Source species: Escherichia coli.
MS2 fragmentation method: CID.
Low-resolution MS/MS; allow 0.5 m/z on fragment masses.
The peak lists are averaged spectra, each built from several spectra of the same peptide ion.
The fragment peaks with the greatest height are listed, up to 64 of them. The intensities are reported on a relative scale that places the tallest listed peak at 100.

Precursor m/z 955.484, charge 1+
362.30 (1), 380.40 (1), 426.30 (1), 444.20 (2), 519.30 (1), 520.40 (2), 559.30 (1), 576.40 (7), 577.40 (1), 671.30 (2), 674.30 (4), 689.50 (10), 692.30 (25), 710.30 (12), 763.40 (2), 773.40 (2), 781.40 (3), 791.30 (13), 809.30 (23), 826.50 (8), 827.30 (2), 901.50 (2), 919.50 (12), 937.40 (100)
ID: EHLGTGDVK
ID confidence: 0.99
Not ruled out: n/a
Calculated mass: 954.4771 Da
Share of listed intensity explained: 84%
From protein: 2-oxoglutarate dehydrogenase E1 component (sucA, P0AFG3)
Location: 288-296
Taxon: Escherichia coli
Stretches of unproven order: G4-D7
Peak assignments: [(576.40, "y6"), (577.40, "y6+i"), (689.50, "y7"), (692.30, "b7-H2O"), (710.30, "b7"), (791.30, "b8-H2O"), (809.30, "b8"), (826.50, "y8"), (937.40, "precursor-H2O")]